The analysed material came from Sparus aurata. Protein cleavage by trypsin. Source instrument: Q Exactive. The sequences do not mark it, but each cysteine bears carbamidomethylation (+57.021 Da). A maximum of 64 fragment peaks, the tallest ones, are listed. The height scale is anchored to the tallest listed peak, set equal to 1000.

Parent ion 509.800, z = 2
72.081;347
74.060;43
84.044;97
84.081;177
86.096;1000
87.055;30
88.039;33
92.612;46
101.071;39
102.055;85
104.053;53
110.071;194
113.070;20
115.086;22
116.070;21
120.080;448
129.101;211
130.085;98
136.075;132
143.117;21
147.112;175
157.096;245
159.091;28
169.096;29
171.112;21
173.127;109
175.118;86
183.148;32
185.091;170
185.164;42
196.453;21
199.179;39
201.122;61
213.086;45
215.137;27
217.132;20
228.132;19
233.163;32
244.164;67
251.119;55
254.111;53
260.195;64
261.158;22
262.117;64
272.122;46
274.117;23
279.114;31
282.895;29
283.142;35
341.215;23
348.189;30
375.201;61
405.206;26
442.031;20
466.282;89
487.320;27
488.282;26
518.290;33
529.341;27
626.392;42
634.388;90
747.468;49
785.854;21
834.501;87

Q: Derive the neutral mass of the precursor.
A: With 1.00728 as the proton mass, (m/z − 1.00728) × 2 = 1017.585 Da.

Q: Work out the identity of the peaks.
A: 147.11 [y1 +K], 260.20 [y2 +L], 487.32 [y4 +NL], 244.16 [y4++], 634.39 [y5 +F], 747.47 [y6 +I], 834.50 [y7 +S], 466.28 [y8++ +P], 185.09 [b2 +SP], 272.12 [b3 +S], 129.10 [y1-H2O], 130.09 [y1-NH3], 254.11 [b3-H2O], 157.10 [a2], 173.13 [internal SI-CO], 201.12 [internal SI], 228.13 [internal NL], 233.16 [internal IF-CO], 261.16 [internal IF], 262.12 [internal FN], 341.22 [internal NLL], 348.19 [internal SIF], 375.20 [internal IFN], 488.28 [internal IFNL], 84.08 [imm. K-NH3], 86.10 [imm. L/I], 87.06 [imm. N], 120.08 [imm. F]

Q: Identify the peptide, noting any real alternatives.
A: SPSIFNLLK
Confidence in the match: 99%
Competing matches: none found

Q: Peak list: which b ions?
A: b2 and b3.

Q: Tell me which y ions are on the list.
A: y1, y2, y4, y5, y6, y7 and y8.